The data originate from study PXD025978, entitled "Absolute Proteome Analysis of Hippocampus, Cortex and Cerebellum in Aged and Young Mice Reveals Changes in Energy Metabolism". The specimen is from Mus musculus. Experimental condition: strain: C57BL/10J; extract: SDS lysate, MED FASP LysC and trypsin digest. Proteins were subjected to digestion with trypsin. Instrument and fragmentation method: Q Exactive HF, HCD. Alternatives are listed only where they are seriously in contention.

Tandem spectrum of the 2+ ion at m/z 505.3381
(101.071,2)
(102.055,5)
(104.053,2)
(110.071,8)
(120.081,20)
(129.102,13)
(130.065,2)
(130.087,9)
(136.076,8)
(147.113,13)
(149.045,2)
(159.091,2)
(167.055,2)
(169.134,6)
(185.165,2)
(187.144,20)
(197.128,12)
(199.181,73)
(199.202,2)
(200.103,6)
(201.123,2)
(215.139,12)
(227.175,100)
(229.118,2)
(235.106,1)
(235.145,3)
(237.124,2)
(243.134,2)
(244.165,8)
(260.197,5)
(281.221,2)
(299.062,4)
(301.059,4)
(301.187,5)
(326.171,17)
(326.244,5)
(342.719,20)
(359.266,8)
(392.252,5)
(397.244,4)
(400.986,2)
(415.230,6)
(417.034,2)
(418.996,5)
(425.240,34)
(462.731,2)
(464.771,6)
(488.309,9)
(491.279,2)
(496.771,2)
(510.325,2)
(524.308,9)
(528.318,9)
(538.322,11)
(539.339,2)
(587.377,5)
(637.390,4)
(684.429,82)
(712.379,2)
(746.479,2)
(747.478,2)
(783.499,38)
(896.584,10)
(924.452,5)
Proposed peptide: ILVPVEVIK
Chance of being right: 99%
Modifications: none | Calculated monoisotopic mass: 1008.6583 Da | Share of listed intensity explained: 72% | Cleavages seen: 8 of 8 | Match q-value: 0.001 | Residues whose order the peaks leave open: none
Assignments:
  147.113 y1
  260.197 y2
  359.266 y3
  488.309 y4
  587.377 y5
  684.429 y6
  342.719 y6++
  783.499 y7
  392.252 y7++
  896.584 y8
  227.175 b2
  326.244 b3
  129.102 y1-H2O
  130.087 y1-NH3
  199.181 a2
  169.134 VP-CO internal
  197.128 VP internal
  201.123 VE-CO internal
  229.118 VE internal
  326.171 PVE internal
  425.240 VPVE internal
  538.322 PVEVI internal
  102.055 imm. E